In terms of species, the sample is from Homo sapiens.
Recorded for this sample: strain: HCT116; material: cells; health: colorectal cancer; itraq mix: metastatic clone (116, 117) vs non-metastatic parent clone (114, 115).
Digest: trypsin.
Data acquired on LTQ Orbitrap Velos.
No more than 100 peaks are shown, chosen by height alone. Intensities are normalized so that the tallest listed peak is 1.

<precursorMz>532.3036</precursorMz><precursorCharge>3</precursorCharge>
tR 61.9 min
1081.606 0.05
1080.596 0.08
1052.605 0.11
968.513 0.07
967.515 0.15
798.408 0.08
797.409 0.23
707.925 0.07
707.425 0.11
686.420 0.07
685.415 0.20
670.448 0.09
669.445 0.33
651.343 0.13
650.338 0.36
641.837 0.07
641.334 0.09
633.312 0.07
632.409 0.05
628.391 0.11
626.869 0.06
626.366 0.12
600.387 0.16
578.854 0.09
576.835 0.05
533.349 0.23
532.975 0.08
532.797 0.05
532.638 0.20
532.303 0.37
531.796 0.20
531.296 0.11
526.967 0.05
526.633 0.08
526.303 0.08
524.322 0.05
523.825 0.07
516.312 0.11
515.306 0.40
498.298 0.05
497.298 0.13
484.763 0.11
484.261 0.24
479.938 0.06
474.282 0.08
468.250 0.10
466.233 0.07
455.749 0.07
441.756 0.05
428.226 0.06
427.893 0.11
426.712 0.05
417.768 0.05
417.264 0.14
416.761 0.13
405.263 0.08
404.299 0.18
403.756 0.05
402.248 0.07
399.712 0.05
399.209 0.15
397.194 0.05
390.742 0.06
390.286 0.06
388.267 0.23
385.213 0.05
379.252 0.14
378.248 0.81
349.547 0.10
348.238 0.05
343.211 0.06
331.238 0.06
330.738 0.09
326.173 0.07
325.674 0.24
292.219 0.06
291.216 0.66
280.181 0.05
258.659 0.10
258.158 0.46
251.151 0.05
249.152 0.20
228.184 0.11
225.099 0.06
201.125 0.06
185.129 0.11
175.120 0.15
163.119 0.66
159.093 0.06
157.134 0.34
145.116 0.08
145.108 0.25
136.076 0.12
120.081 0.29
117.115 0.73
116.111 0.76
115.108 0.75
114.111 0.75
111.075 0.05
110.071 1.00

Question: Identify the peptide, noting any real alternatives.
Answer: [iTRAQ4plex]-RFSDFLGLHSK[iTRAQ4plex]
Est. probability: 99%

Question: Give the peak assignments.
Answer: 110.07 [immonium H]; 111.08 [immonium H iso1]; 114.11 [tag reporter]; 115.11 [tag reporter]; 116.11 [tag reporter]; 117.12 [tag reporter]; 120.08 [immonium F]; 145.11 [whole tag]; 225.10 [internal HS]; 249.15 [y3-H2O(2+)]; 251.15 [internal LH]; 258.16 [y3(2+)]; 258.66 [y3(2+) iso1]; 291.22 [y1]; 292.22 [y1 iso1]; 325.67 [b4(2+)]; 326.17 [b4(2+) iso1]; 343.21 [y5(2+)]; 378.25 [y2]; 379.25 [y2 iso1]; 399.21 [b5(2+)]; 399.71 [b5(2+) iso1]; 455.75 [b6(2+)]; 484.26 [b7(2+)]; 484.76 [b7(2+) iso1]; 497.30 [y3-H2O]; 498.30 [y3-H2O iso1]; 515.31 [y3]; 516.31 [y3 iso1]; 526.30 [precursor-H2O(3+)]; 526.63 [precursor-H2O(3+) iso1]; 526.97 [precursor-H2O(3+) iso2]; 532.30 [precursor(3+)]; 532.64 [precursor(3+) iso1]; 532.98 [precursor(3+) iso2]; 628.39 [y4]; 633.31 [b4-NH3]; 650.34 [b4]; 651.34 [b4 iso1]; 685.42 [y5]; 686.42 [y5 iso1]; 797.41 [b5]; 798.41 [b5 iso1]; 967.52 [b7]; 968.51 [b7 iso1]; 1052.61 [a8]; 1080.60 [b8]; 1081.61 [b8 iso1]

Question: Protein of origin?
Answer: Sorting nexin-2 (SNX2, O60749), residues 183 to 193.

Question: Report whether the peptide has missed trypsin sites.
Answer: It contains 1, located after R1.